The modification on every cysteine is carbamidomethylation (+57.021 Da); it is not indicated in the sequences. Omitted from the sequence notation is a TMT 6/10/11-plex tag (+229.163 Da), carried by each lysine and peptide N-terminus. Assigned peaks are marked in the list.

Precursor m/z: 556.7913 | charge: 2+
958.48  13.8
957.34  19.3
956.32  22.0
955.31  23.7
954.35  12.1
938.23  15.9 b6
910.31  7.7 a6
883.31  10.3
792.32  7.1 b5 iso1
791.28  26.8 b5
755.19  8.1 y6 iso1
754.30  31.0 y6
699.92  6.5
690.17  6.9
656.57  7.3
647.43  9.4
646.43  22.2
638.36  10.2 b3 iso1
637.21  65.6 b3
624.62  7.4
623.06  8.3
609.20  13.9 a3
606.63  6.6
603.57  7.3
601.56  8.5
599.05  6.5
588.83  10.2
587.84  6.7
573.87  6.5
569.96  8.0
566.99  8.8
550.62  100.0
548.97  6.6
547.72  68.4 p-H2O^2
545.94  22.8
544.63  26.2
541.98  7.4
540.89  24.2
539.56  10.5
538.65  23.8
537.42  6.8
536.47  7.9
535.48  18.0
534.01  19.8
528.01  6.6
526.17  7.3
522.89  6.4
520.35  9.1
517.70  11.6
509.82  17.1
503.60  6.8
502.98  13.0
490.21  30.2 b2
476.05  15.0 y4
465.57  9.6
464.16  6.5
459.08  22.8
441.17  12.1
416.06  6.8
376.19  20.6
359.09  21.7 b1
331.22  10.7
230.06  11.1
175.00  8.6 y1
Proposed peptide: EMFPGFR (probable, 95%)
Calculated mass: 1111.5687 Da
Cleavages seen: 5 of 6
Measured neutral mass: 1111.568 Da
Order not fixed by the main ion series: P4-G5

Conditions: Species listed for the study: Homo sapiens and Mus musculus. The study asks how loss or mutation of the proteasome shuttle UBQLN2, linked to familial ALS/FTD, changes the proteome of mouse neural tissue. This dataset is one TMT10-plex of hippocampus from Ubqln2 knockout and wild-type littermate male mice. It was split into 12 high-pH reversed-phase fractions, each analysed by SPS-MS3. Recorded for this sample: material: hippocampus; tmt channels: Ubqln2 knockout and wild type littermates mixed; method: TMT10-plex SPS-MS3, Orbitrap Fusion; fraction: 12. The enzyme used for digestion was trypsin. Precursors were fragmented using CID. Expect fragment mass errors of up to 0.5 m/z.